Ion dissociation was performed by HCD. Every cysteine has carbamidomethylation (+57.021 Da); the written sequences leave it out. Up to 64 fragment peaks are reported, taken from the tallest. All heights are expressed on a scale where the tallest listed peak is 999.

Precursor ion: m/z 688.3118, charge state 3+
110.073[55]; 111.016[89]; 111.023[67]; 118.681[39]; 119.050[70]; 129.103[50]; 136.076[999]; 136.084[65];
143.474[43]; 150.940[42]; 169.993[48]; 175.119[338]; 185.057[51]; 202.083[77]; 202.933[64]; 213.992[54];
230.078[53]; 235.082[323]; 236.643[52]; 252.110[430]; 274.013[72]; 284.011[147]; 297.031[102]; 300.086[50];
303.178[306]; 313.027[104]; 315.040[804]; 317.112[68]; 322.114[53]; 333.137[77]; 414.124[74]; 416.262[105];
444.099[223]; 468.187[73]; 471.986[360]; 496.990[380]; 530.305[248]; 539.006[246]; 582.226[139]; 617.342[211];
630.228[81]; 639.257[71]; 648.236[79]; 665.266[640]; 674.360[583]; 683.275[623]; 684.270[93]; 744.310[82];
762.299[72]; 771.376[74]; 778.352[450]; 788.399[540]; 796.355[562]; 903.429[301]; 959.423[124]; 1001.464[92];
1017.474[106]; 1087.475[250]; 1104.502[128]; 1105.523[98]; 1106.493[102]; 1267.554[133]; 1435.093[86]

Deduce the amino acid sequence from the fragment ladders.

Precursor m/z 688.3118, charge 3+, neutral mass 2061.914 Da.

Beginning at water plus a proton (19.018), read the y ions from the C-terminus:
y1 175.119: +156.101 = R
y2 303.178: +128.059 = Q
y3 416.262: +113.084 = L/I
y4 530.305: +114.043 = N
y5 617.342: +87.037 = S
y6 674.360: +57.018 = G
y7 788.399: +114.039 = N
y8 903.429: +115.030 = D
y9 1017.474: +114.045 = N
y10 1104.502: +87.028 = S
y11 1267.554: +163.052 = Y
MH+ exceeds the last y ion by 795.37, corresponding to an unresolved gap

b series (read from the N-terminus; start 1.007, a proton):
b2 252.110: +251.103 = a mass that would fit H + N
b4 468.187: +216.077 = a mass that would fit D + T, or E + S
b5 582.226: +114.039 = N
b6 683.275: +101.049 = T
b7 796.355: +113.080 = L/I
b8 959.423: +163.068 = Y

Partial sequence: [251.103][216.077]NTLYSNDNGSNLQR. L = Leu or Ile.

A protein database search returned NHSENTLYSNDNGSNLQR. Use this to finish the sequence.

251.103 Da is NH, whose residues add up to 251.102.
216.077 Da is SE, whose residues add up to 216.075.
Calculated mass 2061.910 Da; observed 2061.914 Da.

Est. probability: 99%
Fragment annotation: Imm-H (110.073), Imm-Y (136.076), y1 (175.119), internal-SN (202.083), internal-ND (230.078), b2-NH3 (235.082), b2 (252.110), y2 (303.178), internal-SND (317.112), b3-NH3 (322.114), b6-H2O++ (333.137), y3 (416.262), b4 (468.187), y4 (530.305), b5 (582.226), y5 (617.342), b6-H2O (665.266), y6 (674.360), b6 (683.275), y7-NH3 (771.376), b7-H2O (778.352), y7 (788.399), b7 (796.355), y8 (903.429), b8 (959.423), y9 (1017.474), y10-NH3 (1087.475), y10 (1104.502), y11 (1267.554)